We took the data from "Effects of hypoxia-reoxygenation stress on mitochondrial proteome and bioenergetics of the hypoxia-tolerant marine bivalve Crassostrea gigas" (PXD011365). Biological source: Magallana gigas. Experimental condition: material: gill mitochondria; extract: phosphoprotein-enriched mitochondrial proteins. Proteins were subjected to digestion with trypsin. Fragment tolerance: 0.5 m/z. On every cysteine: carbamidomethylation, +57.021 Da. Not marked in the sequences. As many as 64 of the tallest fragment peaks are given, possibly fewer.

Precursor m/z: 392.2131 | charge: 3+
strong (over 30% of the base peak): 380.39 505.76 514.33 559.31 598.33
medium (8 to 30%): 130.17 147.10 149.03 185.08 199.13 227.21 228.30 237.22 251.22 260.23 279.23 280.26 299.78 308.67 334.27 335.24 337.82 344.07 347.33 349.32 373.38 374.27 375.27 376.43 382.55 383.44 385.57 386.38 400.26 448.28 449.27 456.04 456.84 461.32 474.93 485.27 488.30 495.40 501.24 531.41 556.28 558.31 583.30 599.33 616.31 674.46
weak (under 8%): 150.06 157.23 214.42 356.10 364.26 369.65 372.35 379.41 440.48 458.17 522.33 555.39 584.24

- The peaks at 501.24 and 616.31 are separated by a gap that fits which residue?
  The gap comes to 115.07. The residue that fits is aspartate (D), residue mass 115.03.

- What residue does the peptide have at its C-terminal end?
  Lysine (K)

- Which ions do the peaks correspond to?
  m/z 147.10: y1 +K
m/z 260.23: y2 +I
m/z 373.38: y3 +L
m/z 488.30: y4 +D
m/z 559.31: y5 +A
m/z 280.26: y5++
m/z 674.46: y6 +D
m/z 337.82: y6++
m/z 400.26: b3 +RGW
m/z 501.24: b4 +T
m/z 251.22: b4++
m/z 616.31: b5 +D
m/z 308.67: b5++
m/z 458.17: b8++ +ADL
m/z 379.41: y7-H2O++
m/z 598.33: b5-H2O
m/z 505.76: b9-H2O++
m/z 372.35: a3
m/z 599.33: b5-H2O isotope

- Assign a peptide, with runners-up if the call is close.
  RGWTDADLIK - 99%

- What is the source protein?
  Dipeptidase (CGI_10017778, K1QAA3), residues 497 to 506 (not unique: other genes encoding it, 3).

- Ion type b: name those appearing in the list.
  b3, b4, b5 and b8.

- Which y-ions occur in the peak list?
  y1, y2, y3, y4, y5 and y6.